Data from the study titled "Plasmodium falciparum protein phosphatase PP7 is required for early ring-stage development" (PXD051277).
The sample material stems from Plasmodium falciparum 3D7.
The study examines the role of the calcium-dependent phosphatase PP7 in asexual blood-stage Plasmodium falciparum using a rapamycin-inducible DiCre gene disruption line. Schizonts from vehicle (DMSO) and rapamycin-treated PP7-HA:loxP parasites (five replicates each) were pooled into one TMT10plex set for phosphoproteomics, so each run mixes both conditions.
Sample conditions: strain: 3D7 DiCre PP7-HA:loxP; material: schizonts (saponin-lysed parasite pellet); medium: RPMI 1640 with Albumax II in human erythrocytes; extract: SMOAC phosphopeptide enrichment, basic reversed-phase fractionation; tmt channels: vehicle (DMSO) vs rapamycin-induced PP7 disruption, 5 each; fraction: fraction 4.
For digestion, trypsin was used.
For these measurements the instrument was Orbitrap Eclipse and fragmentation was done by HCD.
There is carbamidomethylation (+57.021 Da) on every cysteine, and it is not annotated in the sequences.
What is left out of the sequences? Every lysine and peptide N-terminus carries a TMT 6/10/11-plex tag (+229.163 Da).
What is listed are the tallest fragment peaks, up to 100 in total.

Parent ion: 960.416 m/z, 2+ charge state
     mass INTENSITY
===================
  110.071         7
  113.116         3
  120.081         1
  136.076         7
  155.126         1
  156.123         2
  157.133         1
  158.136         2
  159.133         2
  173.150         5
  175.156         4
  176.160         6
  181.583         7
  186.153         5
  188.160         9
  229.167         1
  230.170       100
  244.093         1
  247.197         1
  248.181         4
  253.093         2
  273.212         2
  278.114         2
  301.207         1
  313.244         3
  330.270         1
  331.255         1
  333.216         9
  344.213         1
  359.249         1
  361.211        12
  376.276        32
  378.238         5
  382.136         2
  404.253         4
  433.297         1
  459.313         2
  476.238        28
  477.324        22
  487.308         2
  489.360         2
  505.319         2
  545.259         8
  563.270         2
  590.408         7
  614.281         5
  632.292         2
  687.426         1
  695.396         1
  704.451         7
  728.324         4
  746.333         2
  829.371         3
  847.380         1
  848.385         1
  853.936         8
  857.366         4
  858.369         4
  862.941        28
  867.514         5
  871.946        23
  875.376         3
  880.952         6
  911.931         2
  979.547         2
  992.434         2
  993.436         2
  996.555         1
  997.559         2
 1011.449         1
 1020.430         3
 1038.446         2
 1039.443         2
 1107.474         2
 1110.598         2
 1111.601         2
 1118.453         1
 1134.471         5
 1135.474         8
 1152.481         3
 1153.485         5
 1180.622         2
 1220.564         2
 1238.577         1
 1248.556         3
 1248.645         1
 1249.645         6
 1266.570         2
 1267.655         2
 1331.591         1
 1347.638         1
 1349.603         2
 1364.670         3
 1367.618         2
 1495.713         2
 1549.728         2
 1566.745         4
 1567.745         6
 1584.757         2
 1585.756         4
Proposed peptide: MDSS[+79.9663]NEY[+79.9663]NITK
Est. probability: 50%
Also possible: MDS[+79.9663]S[+79.9663]NEYNITK (prob. 40%); MDS[+79.9663]SNEY[+79.9663]NITK (prob. 10%)
These differ only in where the modification sits.
Neutral mass: 1918.817 Da
Assigned peaks under the best match:
  136.076 immonium Y
  230.170 tag ion
  333.216 a1
  359.249 y1-NH3
  361.211 b1
  376.276 y1
  459.313 y2-H2O
  476.238 b2
  477.324 y2
  545.259 b3-H2O
  563.270 b3
  590.408 y3
  632.292 b4-H3PO4
  687.426 y4-NH3
  704.451 y4
  746.333 b5-H3PO4
  875.376 b6-H3PO4